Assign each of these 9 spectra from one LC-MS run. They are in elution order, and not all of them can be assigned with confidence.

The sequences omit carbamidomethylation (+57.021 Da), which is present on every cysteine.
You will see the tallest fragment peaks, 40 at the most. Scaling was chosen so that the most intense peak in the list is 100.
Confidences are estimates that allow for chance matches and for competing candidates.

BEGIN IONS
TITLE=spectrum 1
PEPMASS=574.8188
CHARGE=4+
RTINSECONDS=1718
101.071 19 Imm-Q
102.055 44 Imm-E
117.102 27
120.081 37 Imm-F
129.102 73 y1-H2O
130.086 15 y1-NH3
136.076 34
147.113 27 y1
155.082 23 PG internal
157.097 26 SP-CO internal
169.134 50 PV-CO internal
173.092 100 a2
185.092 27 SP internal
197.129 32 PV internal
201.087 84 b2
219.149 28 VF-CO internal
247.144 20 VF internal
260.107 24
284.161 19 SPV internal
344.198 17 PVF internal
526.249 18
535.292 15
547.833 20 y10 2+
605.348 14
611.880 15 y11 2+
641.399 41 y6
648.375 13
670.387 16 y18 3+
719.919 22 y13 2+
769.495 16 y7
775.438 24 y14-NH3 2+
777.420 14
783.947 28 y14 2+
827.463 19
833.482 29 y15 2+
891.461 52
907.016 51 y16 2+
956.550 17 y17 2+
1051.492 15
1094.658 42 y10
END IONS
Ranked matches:
  AESPVFVQTDKPIDKPGQIVK (prob. 0.75)

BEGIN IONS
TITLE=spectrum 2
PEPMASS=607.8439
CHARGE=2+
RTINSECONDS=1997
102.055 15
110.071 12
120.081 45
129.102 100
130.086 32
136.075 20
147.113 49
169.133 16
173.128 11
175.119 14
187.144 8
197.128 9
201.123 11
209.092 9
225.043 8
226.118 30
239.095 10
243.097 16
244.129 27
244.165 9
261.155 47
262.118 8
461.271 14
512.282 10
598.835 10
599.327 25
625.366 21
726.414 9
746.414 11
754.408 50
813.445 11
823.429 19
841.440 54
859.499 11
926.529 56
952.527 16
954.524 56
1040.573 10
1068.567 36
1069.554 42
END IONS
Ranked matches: unidentified

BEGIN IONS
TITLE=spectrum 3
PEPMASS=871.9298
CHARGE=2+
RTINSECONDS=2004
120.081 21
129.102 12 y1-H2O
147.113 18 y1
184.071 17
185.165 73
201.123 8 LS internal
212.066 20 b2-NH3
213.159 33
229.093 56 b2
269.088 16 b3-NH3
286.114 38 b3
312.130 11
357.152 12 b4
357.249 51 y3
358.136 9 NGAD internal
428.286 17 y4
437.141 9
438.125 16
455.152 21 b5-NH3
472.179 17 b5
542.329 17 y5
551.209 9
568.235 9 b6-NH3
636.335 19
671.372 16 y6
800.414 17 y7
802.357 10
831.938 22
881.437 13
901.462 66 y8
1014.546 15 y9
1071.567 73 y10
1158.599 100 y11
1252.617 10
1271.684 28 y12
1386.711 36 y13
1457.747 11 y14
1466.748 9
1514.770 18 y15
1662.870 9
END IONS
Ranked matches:
  NNGADLSGITEENAPLK (prob. 0.99)
Modified residues: none | Matched intensity: 71% | Order not shown by the fragments: P15-L16

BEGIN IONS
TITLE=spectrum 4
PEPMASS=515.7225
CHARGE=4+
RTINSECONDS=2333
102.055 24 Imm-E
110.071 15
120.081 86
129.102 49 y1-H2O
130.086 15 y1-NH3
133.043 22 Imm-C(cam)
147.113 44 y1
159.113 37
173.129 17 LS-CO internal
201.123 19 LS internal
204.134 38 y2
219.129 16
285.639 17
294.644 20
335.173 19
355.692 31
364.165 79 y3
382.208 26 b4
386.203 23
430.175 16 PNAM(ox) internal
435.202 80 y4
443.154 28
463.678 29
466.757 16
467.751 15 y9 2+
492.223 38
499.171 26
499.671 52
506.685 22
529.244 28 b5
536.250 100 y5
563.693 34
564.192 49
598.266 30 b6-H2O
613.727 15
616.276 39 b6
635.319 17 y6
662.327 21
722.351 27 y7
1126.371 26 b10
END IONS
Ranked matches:
  VPNAM(ox)SVNDEVLSVTACGK plus an iron(III) ion in place of three protons (+52.911 Da), site not determined (prob. 0.85)
From protein: Murinoglobulin-1 (Mug1, P28665)

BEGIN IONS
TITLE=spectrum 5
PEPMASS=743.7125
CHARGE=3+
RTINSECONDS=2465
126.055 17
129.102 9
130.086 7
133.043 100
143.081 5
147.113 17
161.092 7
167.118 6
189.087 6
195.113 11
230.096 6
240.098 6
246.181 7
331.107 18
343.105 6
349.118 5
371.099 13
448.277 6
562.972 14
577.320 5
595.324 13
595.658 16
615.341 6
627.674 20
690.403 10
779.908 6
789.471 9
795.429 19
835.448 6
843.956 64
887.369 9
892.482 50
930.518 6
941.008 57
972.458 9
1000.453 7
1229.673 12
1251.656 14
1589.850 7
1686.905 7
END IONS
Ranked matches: none found

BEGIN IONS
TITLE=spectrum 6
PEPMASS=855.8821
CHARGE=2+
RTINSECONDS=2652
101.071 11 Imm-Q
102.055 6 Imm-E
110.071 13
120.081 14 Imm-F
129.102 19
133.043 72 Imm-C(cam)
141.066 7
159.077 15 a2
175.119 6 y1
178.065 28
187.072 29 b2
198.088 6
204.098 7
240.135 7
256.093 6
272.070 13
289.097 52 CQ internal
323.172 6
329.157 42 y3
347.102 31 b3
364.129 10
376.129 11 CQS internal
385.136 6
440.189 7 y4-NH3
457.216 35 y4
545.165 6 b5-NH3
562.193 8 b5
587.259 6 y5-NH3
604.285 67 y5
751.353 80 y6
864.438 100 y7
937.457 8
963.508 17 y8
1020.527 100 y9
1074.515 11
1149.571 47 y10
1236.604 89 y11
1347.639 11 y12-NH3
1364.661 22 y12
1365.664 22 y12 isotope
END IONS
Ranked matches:
  GECQSEGVLFFQGN(-nh3)R (prob. 0.70)

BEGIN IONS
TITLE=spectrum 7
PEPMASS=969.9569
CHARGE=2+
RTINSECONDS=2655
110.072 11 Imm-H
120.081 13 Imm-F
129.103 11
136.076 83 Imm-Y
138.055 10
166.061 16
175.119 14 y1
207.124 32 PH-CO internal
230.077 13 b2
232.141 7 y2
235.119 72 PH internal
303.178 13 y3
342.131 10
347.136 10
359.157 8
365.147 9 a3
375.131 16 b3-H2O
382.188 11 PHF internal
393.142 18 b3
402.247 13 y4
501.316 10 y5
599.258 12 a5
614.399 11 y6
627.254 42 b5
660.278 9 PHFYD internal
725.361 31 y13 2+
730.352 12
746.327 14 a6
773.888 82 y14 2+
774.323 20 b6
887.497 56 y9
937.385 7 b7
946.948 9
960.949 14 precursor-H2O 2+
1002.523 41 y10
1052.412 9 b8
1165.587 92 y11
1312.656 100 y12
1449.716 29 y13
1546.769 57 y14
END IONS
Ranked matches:
  (fo)-NSYPHFYDGSEIVVAGR (prob. 0.70)
  NS(fo)YPHFYDGSEIVVAGR (prob. 0.20)
From protein: Inter-alpha-trypsin inhibitor heavy chain H3 (Itih3, Q61704)

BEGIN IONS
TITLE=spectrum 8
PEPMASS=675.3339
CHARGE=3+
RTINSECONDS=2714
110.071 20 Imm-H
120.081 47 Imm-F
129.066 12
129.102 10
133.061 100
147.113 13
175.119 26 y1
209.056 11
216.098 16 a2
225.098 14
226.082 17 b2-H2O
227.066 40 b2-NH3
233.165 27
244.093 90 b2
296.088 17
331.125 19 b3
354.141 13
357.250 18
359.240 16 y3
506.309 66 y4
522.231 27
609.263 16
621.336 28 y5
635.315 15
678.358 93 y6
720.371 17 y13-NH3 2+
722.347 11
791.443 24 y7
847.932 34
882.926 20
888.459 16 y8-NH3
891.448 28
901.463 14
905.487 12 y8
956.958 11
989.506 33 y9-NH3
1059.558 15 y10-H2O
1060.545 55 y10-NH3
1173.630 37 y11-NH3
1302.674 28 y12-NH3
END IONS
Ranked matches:
  DQSPAS(-h2o)HEIATNLGDFALR (prob. 0.20)
  DQSPAS(-h2o)HEIATNLGDFAIR (prob. 0.20)
  DQSPASHEIAT(-h2o)NLGDFALR (prob. 0.20)
  DQSPASHE(-h2o)IATNLGDFALR (prob. 0.15)

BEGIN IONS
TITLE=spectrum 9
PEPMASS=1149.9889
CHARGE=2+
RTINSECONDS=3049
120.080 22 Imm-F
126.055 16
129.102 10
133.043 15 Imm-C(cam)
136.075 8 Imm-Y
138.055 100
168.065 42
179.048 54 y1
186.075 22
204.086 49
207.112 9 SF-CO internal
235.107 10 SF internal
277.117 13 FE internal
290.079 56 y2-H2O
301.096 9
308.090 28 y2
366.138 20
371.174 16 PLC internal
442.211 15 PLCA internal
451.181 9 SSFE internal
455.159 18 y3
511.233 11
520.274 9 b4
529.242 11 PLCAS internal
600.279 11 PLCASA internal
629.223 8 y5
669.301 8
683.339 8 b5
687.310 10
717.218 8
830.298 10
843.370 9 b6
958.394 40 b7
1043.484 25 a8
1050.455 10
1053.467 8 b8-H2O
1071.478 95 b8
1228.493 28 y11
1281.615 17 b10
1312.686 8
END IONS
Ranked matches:
  KLYDYCDIPLCASASSFEC (prob. 0.99)
Modified residues: only the fixed ones | Matched intensity: 62% | From protein: Plasminogen (Plg, P20918) | Order not shown by the fragments: K1-D4, P9-L10, C11-A14

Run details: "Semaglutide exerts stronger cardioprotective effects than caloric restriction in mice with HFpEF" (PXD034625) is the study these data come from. The material is from Mus musculus. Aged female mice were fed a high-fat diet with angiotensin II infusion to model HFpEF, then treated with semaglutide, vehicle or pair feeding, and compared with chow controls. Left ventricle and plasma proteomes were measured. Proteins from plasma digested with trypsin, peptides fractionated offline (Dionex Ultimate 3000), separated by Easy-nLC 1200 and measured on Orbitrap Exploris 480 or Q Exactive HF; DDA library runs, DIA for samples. Recorded for this sample: material: blood plasma. The peptides result from digestion with trypsin. The method of fragmentation was HCD.